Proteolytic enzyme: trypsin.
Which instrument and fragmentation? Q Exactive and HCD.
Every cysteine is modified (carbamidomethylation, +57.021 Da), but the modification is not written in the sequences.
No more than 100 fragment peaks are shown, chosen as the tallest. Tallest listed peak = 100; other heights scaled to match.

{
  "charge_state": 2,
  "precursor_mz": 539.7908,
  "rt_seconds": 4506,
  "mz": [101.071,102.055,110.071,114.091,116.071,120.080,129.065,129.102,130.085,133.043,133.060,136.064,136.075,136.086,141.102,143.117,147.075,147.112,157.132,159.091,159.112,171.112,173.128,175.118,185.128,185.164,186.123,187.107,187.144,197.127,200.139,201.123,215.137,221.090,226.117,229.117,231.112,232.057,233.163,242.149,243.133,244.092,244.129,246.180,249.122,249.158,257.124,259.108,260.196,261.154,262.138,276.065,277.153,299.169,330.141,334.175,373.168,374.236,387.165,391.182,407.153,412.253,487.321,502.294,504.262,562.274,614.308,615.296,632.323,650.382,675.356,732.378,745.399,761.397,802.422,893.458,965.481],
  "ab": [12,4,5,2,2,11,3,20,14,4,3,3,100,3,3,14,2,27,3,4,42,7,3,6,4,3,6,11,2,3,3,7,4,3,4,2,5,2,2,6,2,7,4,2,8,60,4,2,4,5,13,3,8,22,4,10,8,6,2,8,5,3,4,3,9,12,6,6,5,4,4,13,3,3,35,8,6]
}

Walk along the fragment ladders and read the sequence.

The precursor's neutral mass is 1077.567 Da, given m/z 539.7908 and charge 2+.

y series (read from the C-terminus; start 19.018, water plus a proton):
y1 147.112: +128.094 = K
y2 262.138: +115.026 = D
y3 391.182: +129.044 = E
y4 504.262: +113.080 = L/I
y5 632.323: +128.061 = Q
y6 745.399: +113.076 = L/I
y7 802.422: +57.023 = G
y8 965.481: +163.059 = Y
From: last y ion; to: whole peptide (MH+); difference: 113.09 = L/I

In the b series, reading runs from the N-terminus and begins at a proton (1.007):
b2 277.153: +276.146 = perhaps L/I + Y (order unknown)
b3 334.175: +57.022 = G

The spectrum matches LYGIQIEDK, whose calculated mass is 1077.571 Da. Telling L from I takes more than these masses.

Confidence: 0.99
Fragment matches: 136.075 = imm Y, 249.158 = a2+, 802.422 = y7+, 147.112 = y1+, 299.169 = internal GIQ, 129.102 = y1-H2O+, 130.085 = y1-NH3+, 143.117 = internal GI-CO, 262.138 = y2+, 101.071 = imm Q, 334.175 = b3+, 504.262 = y4+, 391.182 = y3+, 373.168 = y3-H2O+, 277.153 = b2+, 171.112 = internal GI, 614.308 = y5-H2O+, 615.296 = y5-NH3+, 965.481 = y8+, 242.149 = internal IQ, 632.323 = y5+, 215.137 = internal IE-CO, 244.129 = y2-H2O+, 102.055 = imm E, 412.253 = internal GIQI, 221.090 = internal YG, 745.399 = y6+, 243.133 = internal IE